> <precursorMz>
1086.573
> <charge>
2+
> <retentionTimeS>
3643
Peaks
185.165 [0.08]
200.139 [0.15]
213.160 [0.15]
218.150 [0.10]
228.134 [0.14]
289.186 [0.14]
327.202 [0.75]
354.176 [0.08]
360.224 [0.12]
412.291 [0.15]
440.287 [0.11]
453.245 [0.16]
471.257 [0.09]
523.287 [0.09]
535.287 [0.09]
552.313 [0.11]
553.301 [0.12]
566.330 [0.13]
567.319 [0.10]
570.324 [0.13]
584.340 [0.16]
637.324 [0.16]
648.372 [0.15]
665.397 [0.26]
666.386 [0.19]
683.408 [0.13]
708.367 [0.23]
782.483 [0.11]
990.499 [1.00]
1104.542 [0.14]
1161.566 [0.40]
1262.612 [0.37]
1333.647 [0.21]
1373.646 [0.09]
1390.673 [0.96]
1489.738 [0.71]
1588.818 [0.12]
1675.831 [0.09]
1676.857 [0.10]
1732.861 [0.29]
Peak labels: 185.165 is a2, 200.139 is y2-H2O, 213.160 is b2, 218.150 is y2, 228.134 is int. NI, 289.186 is y3, 327.202 is b3, 354.176 is int. PGQA, 360.224 is y4, 412.291 is a4, 440.287 is b4, 523.287 is y5, 566.330 is b6-H2O, 567.319 is b6-NH3, 584.340 is b6, 637.324 is y6, 665.397 is b7-H2O, 666.386 is b7-NH3, 683.408 is b7, 708.367 is y7, 782.483 is b8, 990.499 is y10, 1104.542 is y11, 1161.566 is y12, 1262.612 is y13, 1333.647 is y14, 1373.646 is y15-NH3, 1390.673 is y15, 1489.738 is y16, 1588.818 is y17, 1675.831 is y18, 1732.861 is y19
ID: IVNIGSVVGATGNPGQANYAAAK [confident]
PTMs: none
Chemical formula: C94H154N28O31
Calculated monoisotopic mass: 2171.1335 Da
Matched intensity: 89%
Source protein: 3-oxoacyl-[acyl-carrier-protein] reductase (Pden_1769, A1B2X2)
Protein positions: 134-156
Organism: Paracoccus denitrificans
Measured neutral mass: 2171.131 Da
Residues the ladder does not order: I1-V2, P14-Q16, A22-K23

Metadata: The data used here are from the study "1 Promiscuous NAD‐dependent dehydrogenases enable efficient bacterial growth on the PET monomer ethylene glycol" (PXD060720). Derived from Paracoccus denitrificans SD1. Experimental condition: material: cells. Proteins were digested with trypsin. The instrument in this experiment was Orbitrap Exploris 480; ions were fragmented by HCD.